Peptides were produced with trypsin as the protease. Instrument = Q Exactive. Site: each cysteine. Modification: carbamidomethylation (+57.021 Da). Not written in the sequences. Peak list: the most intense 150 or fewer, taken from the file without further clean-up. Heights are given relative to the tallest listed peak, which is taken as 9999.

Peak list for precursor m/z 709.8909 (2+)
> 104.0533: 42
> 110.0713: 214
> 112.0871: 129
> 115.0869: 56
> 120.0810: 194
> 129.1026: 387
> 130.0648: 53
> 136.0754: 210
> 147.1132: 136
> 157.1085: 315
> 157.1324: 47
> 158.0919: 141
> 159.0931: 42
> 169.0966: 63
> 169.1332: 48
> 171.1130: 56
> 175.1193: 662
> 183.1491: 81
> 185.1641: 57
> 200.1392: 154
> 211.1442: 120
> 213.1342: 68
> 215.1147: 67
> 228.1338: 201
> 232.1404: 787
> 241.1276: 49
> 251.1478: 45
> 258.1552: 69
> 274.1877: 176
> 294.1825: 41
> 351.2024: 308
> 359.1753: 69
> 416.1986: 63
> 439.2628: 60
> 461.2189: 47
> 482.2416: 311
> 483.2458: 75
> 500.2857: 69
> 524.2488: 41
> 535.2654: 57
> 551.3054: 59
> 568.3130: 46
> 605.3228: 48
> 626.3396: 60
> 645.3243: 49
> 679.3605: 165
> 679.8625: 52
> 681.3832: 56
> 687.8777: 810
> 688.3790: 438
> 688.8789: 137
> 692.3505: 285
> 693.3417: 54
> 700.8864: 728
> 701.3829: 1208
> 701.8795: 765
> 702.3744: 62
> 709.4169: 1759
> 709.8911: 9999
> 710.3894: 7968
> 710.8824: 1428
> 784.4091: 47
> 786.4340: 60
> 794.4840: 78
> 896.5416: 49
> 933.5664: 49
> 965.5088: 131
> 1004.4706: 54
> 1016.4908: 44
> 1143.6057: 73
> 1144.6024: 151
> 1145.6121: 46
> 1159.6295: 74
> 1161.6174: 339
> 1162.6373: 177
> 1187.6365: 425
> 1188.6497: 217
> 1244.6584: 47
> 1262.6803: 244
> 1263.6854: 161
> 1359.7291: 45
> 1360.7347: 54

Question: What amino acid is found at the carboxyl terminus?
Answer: R = arginine.

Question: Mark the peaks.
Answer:
175.1193: y1
232.1404: y2
524.2488: y4
965.5088: y8
1161.6174: y10
1262.6803: y11
258.1552: b2
568.3130: b5
794.4840: b7
1187.6365: b10
1244.6584: b11
157.1085: y1-H2O
158.0919: y1-NH3
215.1147: y2-NH3
1143.6057: y10-H2O
1144.6024: y10-NH3
241.1276: b2-NH3
439.2628: b8-H2O 2+
700.8864: p-H2O 2+
701.3829: p-NH3 2+
709.8911: p 2+
200.1392: int NL-CO
228.1338: int NL
112.0871: imm. R-NH3
136.0754: imm. Y
159.0931: y1-NH3 isotope
701.8795: p-NH3 2+ isotope
710.3894: p 2+ isotope
1145.6121: y10-NH3 isotope
1188.6497: b10 isotope
1263.6854: y11 isotope

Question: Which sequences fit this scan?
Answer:
1. RTPVNLLTYEGR	99%

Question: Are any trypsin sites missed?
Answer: Missed sites: 1, after R1.

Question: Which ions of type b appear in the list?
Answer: b2, b5, b7, b10 and b11.

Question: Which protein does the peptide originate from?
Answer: Deazaflavin-dependent nitroreductase (FRAAL5133, Q0RFH0), residues 60 to 71.